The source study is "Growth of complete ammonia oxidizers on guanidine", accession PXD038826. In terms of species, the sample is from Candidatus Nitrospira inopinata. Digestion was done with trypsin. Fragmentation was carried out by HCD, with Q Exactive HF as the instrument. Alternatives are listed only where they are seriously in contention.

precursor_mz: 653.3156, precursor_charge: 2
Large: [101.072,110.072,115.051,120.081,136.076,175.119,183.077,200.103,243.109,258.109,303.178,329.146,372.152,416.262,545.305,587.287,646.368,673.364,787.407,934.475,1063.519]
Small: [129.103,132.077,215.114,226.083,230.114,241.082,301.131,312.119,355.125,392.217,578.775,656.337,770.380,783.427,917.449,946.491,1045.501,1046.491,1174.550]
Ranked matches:
* [Carbamyl]-AQEFNQELQR, good
PTMs: carbamylation on the N-terminus
Share of listed intensity explained: 74%
Cleavages seen: 9 of 9
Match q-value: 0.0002
Protein match: Putative Periplasmic chaperone Skp (NITINOP_2831, A0A0S4KZB8)
Residues: 111-120
Protein's organism: Candidatus Nitrospira
Observed mass: 1304.617 Da
Order not shown by the fragments: none
Peak labels: 101.072 = Imm-Q, 115.051 = b1, 120.081 = Imm-F, 175.119 = y1, 215.114 = a2, 226.083 = b2-NH3, 230.114 = int(QE-CO), 243.109 = b2, 258.109 = int(QE), 303.178 = y2, 355.125 = b3-NH3, 372.152 = b3, 416.262 = y3, 545.305 = y4, 587.287 = y9-H2O^2+, 656.337 = y5-NH3, 673.364 = y5, 770.380 = y6-NH3, 787.407 = y6, 917.449 = y7-NH3, 934.475 = y7, 1045.501 = y8-H2O, 1046.491 = y8-NH3, 1063.519 = y8, 1174.550 = y9-NH3